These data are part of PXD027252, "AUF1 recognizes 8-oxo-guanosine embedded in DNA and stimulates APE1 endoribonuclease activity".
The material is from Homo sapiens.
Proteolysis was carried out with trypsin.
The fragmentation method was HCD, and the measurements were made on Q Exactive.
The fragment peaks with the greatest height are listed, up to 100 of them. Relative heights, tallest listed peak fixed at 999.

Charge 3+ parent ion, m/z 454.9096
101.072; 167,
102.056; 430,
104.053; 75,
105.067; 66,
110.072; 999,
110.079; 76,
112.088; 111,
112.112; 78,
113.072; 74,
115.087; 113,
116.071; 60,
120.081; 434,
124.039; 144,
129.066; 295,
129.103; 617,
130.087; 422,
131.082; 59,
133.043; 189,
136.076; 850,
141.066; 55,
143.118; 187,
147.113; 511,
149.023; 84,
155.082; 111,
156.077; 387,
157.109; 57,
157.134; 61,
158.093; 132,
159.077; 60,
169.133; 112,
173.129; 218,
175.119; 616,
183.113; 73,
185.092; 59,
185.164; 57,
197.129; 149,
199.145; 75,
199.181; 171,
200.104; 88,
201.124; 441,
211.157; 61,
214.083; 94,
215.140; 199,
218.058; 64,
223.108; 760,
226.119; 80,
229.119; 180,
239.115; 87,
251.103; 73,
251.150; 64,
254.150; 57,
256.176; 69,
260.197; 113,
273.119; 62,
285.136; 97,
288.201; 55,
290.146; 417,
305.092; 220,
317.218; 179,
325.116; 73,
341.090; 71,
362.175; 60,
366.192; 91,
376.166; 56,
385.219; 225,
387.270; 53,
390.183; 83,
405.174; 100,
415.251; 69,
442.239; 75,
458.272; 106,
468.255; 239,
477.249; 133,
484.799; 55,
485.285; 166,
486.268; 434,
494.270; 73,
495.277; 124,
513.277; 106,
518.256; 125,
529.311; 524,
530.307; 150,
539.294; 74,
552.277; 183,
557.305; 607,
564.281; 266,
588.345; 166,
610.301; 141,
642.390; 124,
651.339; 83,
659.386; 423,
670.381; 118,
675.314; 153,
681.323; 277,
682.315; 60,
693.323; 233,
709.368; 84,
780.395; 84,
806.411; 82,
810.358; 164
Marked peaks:
y1	147.11
y2	260.20
y3	317.22
y4	477.25
y5	564.28
y6	693.32
y7	806.41
b2	256.18
b3	385.22
b4	486.27
b5	557.31
b6	670.38
y1-H2O	129.10
y1-NH3	130.09
y6-H2O	675.31
b4-H2O	468.26
b5-H2O	539.29
a4	458.27
a5	529.31
a6	642.39
internal SC(cam)G	305.09
E immonium	102.06
R-NH3 immonium	112.09
C(cam) immonium	133.04
Top hit: RVETALESC(cam)GLK (confidence 99%)
Molecular formula: C56H99N17O20S | Calculated monoisotopic mass: 1361.6973 Da | Matched intensity: 34% | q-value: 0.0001 | Organism: Homo sapiens | Precursor neutral mass: 1361.707 Da | Order taken from the database: R1-V2